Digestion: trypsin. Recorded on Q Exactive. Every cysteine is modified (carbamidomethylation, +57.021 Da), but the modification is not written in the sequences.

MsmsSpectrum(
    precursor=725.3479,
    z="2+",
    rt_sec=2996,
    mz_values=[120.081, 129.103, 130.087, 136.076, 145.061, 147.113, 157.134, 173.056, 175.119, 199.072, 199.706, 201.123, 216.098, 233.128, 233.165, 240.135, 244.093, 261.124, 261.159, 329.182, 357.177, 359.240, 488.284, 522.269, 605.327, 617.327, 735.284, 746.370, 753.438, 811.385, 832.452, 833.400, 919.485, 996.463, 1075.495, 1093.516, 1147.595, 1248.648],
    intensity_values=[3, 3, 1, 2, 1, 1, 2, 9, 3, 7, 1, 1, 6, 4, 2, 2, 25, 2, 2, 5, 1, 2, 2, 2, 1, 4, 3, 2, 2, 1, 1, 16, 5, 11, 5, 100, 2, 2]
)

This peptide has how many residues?
Number of residues: 13.

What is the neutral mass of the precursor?
Using (m/z − 1.00728) × 2, the mass is 1448.681 Da.

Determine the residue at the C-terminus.
Arginine [R].

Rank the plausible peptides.
1) N[Deamidated]GAIPYSEEEIAR, 0.98

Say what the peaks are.
136.076 = immonium Y, 145.061 = a2, 173.056 = b2, 175.119 = y1, 216.098 = a3, 233.128 = int. PY-CO, 244.093 = b3, 261.124 = int. PY, 329.182 = a4, 357.177 = b4, 359.240 = y3, 488.284 = y4, 617.327 = y5, 735.284 = int. PYSEEE, 746.370 = y6, 833.400 = y7, 996.463 = y8, 1093.516 = y9

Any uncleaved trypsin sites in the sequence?
No, none.

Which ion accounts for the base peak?
You are looking at y9 at m/z 1093.516, which corresponds to the last 9 residues (PYSEEEIAR), charge 1+.

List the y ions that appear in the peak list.
y1, y3, y4, y5, y6, y7, y8 and y9.

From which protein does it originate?
UDP-N-acetylmuramyl-tripeptide synthetase (murE, A0AAE6IR27, Treponema phagedenis), residues 540 to 552.